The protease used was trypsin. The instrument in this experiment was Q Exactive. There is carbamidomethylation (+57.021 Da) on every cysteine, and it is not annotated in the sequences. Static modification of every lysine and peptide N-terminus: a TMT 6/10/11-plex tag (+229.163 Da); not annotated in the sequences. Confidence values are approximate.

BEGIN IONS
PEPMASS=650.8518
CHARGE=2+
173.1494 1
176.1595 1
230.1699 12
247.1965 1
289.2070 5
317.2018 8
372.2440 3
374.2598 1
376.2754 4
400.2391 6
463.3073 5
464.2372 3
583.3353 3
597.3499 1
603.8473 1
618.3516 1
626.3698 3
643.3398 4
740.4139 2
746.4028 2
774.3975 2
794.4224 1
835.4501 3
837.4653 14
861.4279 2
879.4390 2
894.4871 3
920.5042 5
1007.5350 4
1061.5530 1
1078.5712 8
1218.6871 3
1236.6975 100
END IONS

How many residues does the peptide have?
7 residues in total.

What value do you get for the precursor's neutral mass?
From (m/z − 1.00728) × 2 we get 1299.689 Da.

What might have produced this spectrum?
SM[Oxidation]PNYSK (0.99)

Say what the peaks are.
- cleaved tag, 230.1699
- a1, 289.2070
- b1, 317.2018
- y1, 376.2754
- b2-CH4SO, 400.2391
- y2, 463.3073
- b2, 464.2372
- y3, 626.3698
- y4, 740.4139
- b5-CH4SO, 774.3975
- y5, 837.4653
- b6-CH4SO, 861.4279
- y6-CH4SO, 920.5042

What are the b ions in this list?
b1 and b2.